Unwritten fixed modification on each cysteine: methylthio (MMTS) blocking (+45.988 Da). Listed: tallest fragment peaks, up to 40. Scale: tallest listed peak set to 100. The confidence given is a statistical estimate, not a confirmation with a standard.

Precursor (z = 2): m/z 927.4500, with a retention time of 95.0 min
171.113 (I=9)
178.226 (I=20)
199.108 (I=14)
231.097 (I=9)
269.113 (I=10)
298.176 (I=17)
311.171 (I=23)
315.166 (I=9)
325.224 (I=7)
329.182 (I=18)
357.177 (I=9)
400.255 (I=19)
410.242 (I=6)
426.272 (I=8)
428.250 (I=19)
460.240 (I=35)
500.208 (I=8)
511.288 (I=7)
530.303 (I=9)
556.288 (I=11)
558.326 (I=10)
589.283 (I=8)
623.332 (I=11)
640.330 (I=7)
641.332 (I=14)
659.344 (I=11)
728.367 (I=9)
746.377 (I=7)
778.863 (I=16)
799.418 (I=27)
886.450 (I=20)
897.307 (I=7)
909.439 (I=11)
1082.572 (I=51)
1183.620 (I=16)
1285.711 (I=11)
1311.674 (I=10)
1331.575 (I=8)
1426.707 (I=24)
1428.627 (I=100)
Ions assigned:
m/z 171.11: a2
m/z 199.11: b2
m/z 298.18: b3
m/z 325.22: internal PVK
m/z 426.27: b4
m/z 556.29: y4
m/z 778.86: y13++
m/z 1331.58: y11
m/z 1428.63: y12
Likeliest peptide: TPVKPSSVEEEDSFFR (prob. 90%)
Modifications: none; Chemical formula: C82H124N20O29; Error: +0.6 ppm; Intensity explained: 30%; Backbone bonds with an ion: 5 of 15; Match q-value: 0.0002; From protein: AF4/FMR2 family member 4 (Aff4, Q9ESC8); Measured neutral mass: 1852.885 Da; Order not shown by the fragments: T1-P2, S6-D12, S13-R16

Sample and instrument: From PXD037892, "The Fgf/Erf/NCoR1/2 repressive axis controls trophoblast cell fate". Sample: Mus musculus. Experimental condition: strain: TSGFP trophoblast stem cell line; material: trophoblast stem cells; genotype: Tbl1x-3xFlag overexpression; treatment: PD0325901; dose: 3 µM; extract: anti-FLAG co-immunoprecipitation of nuclear extract, on-bead digest; method: Orbitrap Fusion Lumos. Protein cleavage by trypsin. Acquired with HCD fragmentation.